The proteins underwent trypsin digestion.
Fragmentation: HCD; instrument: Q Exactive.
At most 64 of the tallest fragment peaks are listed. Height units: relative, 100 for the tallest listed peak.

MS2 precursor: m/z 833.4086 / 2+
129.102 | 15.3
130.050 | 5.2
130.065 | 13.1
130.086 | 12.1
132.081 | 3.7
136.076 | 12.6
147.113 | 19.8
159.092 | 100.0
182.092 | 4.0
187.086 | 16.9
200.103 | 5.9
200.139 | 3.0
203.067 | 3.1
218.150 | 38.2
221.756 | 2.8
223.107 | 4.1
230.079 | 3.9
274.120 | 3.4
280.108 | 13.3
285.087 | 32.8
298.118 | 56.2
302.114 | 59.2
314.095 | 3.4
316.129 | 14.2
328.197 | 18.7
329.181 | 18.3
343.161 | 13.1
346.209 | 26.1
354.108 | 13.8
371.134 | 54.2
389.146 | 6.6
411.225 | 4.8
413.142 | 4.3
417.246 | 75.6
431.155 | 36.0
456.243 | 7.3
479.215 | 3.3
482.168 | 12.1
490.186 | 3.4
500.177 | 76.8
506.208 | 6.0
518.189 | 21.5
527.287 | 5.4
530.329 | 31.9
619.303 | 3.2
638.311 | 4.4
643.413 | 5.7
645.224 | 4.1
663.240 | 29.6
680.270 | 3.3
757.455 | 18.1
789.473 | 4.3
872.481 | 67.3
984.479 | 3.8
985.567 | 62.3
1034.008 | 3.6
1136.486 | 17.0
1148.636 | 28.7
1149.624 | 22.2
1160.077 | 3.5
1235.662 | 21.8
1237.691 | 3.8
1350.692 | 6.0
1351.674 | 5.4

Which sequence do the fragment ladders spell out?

With a charge of 2+, the precursor at m/z 833.4086 amounts to 1664.803 Da as a neutral molecule.

y-ion series, C-terminus onward, starting at 19.018 (water plus a proton):
y1 147.113: +128.095 = K
y2 218.150: +71.037 = A
y3 346.209: +128.059 = Q
y4 417.246: +71.037 = A
y5 530.329: +113.083 = L/I
y6 643.413: +113.084 = L/I
y7 757.455: +114.042 = N
y8 872.481: +115.026 = D
y9 985.567: +113.086 = L/I
y10 1148.636: +163.069 = Y
y11 1235.662: +87.026 = S
y12 1350.692: +115.030 = D
The last y ion falls 315.12 short of MH+, which corresponds to possibly E + W (order not shown)

Series: b; read from: N-terminus; start: a proton (1.007):
b1 130.050: +129.043 = a mass that would fit E
b2 316.129: +186.079 = W
b3 431.155: +115.026 = D
b4 518.189: +87.034 = S
b ion 1136.486: +618.297 = residues not identified by this step

Result: [gap 129.043]WDSYLDNLLAQAK, incomplete where a mass is shown. Mass does not tell L from I, so L stands for either.

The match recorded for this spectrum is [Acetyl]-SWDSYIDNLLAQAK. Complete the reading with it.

[Acetyl]-S accounts for the 129.043 gap (calc. 129.043).
Peptide mass: 1664.805 Da (calculated).

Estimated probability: 99%
Fragment annotation: 159.092 -> imm(W) | 500.177 -> b4-H2O+ | 417.246 -> y4+ | 872.481 -> y8+ | 985.567 -> y9+ | 302.114 -> internal WD | 298.118 -> b2-H2O+ | 371.134 -> internal WDS-H2O | 218.150 -> y2+ | 431.155 -> b3+ | 530.329 -> y5+ | 663.240 -> b5-H2O+ | 1148.636 -> y10+ | 346.209 -> y3+ | 1235.662 -> y11+ | 518.189 -> b4+ | 147.113 -> y1+ | 328.197 -> y3-H2O+ | 329.181 -> y3-NH3+ | 757.455 -> y7+ | 1136.486 -> b9+ | 129.102 -> y1-H2O+ | 316.129 -> b2+ | 343.161 -> internal IDN | 136.076 -> imm(Y) | 130.086 -> y1-NH3+ | 456.243 -> internal IDNL | 389.146 -> internal WDS | 1350.692 -> y12+ | 200.103 -> internal AQ | 643.413 -> y6+ | 130.050 -> b1+ | 413.142 -> b3-H2O+ | 230.079 -> internal DN | 274.120 -> internal WD-CO | 479.215 -> internal DSYI | 203.067 -> internal DS | 200.139 -> y2-H2O+